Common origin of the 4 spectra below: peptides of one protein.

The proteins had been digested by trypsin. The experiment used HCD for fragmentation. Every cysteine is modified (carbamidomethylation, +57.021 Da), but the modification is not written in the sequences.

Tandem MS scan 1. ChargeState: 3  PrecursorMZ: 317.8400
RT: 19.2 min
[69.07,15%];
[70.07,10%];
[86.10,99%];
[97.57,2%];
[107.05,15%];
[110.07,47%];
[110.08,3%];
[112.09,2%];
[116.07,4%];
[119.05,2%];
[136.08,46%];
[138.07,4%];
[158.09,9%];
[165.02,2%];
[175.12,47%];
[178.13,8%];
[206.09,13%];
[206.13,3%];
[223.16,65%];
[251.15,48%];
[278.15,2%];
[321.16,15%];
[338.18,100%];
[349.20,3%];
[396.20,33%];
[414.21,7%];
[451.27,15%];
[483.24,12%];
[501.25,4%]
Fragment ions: y1+ +R at 175.12, y2+ +Y at 338.18, y3+ +I at 451.27, b2+ +HI at 251.15, b3+ +Y at 414.21, b4+ +S at 501.25, y1-NH3+ at 158.09, y2-NH3+ at 321.16, b3-H2O+ at 396.20, b4-H2O+ at 483.24, a2+ at 223.16, imm. L/I at 86.10, imm. H at 110.07, imm. R-NH3 at 112.09, imm. Y at 136.08
Peptide: HIYSIYR
P(correct): 0.99
Alternatives: -

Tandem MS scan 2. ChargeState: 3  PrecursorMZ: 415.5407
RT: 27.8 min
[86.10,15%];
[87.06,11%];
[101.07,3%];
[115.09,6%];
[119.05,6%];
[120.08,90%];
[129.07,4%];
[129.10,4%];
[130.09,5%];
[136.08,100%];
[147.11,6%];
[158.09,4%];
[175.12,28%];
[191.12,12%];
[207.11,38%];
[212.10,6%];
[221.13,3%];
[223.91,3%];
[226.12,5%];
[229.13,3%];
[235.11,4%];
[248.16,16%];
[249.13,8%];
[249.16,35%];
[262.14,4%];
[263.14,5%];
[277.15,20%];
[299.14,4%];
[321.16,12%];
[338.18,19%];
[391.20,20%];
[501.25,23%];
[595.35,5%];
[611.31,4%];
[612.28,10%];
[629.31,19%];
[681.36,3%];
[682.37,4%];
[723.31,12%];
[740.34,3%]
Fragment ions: y1+ +R at 175.12, y2+ +Y at 338.18, y3+ +Y at 501.25, y4+ +Q at 629.31, b2+ +YL at 277.15, b3+ +N at 391.20, y1-NH3+ at 158.09, y2-NH3+ at 321.16, y4-NH3+ at 612.28, y5-NH3+ at 740.34, a2+ at 249.16, internal NP at 212.10, internal PQ at 226.12, imm. L/I at 86.10, imm. N at 87.06, imm. Q at 101.07, imm. Y at 136.08
Peptide: YLNPQQYYR
P(correct): 0.99
Alternatives: -

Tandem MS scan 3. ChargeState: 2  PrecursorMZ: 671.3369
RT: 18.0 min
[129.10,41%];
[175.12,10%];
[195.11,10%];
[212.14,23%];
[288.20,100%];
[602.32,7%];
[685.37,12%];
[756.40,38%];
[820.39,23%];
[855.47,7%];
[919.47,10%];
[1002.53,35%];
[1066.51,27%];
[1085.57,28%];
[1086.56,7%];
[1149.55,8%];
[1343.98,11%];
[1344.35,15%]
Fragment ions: y1+ +R at 175.12, y2+ +I at 288.20, y5+ +AQD at 602.32, y7+ +AM(+15.99) at 820.39, y8+ +V at 919.47, y9+ +F at 1066.51, y7-CH4SO+ at 756.40, y8-CH4SO+ at 855.47, y9-CH4SO+ at 1002.53, b2-CH4SO+ at 212.14, b10-H2O+ at 1149.55
Peptide: KM(+15.99)FVAM(+15.99)AQDIR
P(correct): 0.99
Alternatives: -

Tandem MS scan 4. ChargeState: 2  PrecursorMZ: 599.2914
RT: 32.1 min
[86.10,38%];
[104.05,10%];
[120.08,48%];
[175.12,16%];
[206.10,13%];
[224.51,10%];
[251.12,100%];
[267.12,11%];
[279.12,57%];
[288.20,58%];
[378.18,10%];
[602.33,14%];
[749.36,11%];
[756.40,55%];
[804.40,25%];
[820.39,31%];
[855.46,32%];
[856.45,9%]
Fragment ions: y1+ +R at 175.12, y2+ +I at 288.20, y5+ +AQD at 602.33, y6+ +M(+15.99) at 749.36, y7+ +A at 820.39, b2+ +MF at 279.12, b3+ +V at 378.18, y7-CH4SO+ at 756.40, a2+ at 251.12, imm. L/I at 86.10, imm. M at 104.05, imm. F at 120.08
Peptide: MFVAM(+15.99)AQDIR
P(correct): 0.99
Alternatives: -

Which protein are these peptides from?
GTP pyrophosphokinase (relA, O54408).

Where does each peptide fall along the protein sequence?
KMFVAMAQDIR (126-136), MFVAMAQDIR (127-136), YLNPQQYYR (194-202), HIYSIYR (244-250).

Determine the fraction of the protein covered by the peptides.
The peptides include 27 of the 734 residues of the protein (4%).